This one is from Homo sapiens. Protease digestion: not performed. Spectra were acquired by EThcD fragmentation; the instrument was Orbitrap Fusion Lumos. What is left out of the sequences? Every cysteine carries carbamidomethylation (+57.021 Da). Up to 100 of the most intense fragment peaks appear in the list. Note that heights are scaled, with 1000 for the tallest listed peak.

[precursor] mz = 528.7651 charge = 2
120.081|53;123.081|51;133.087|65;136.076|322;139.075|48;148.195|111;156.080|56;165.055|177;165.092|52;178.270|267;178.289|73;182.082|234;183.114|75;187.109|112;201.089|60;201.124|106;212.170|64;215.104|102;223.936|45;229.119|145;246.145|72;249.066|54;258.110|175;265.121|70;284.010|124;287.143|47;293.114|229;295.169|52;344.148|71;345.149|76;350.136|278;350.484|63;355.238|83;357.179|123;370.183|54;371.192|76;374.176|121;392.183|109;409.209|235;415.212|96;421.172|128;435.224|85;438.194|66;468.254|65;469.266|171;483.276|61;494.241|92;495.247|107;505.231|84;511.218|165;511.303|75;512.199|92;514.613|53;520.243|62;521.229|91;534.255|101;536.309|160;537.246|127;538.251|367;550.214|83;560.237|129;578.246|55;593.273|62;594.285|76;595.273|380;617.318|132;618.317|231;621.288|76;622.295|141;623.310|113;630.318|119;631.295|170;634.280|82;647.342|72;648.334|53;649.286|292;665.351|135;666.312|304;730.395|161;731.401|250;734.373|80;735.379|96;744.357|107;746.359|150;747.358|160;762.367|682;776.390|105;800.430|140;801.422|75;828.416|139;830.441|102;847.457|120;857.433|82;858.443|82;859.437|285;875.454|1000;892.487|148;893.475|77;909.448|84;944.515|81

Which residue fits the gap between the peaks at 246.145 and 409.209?
The match is tyrosine (Y): gap 163.064, residue mass 163.063.

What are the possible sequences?
EVYEGALLY, probability 0.99

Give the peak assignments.
imm Y (136.08) | y1 (182.08) | a2 (201.12) | b2 (229.12) | c2 (246.15) | EGA internal (258.11) | YE-CO internal (265.12) | YE internal (293.11) | y2 (295.17) | YEG internal (350.14) | GALL internal (355.24) | EGAL internal (371.19) | b3-H2O (374.18) | b3 (392.18) | c3 (409.21) | YEGA internal (421.17) | b4 (521.23) | y5 (536.31) | c4-H (537.25) | c4 (538.25) | b5-H2O (560.24) | b5 (578.25) | c5 (595.27) | a6 (621.29) | y6-H2O (647.34) | b6 (649.29) | y6 (665.35) | c6 (666.31) | a7 (734.37) | b7-H2O (744.36) | b7 (762.37) | y7 (828.42) | a8 (847.46) | b8 (875.45) | c8 (892.49)

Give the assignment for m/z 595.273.
It is c5 at m/z 595.273: the first 5 residues (EVYEG), charge 1+.

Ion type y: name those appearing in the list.
y1, y2, y5, y6 and y7.

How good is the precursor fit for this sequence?
The error is -1.8 ppm relative to the theoretical m/z of 528.7660.

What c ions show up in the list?
c2, c3, c4, c5, c6 and c8.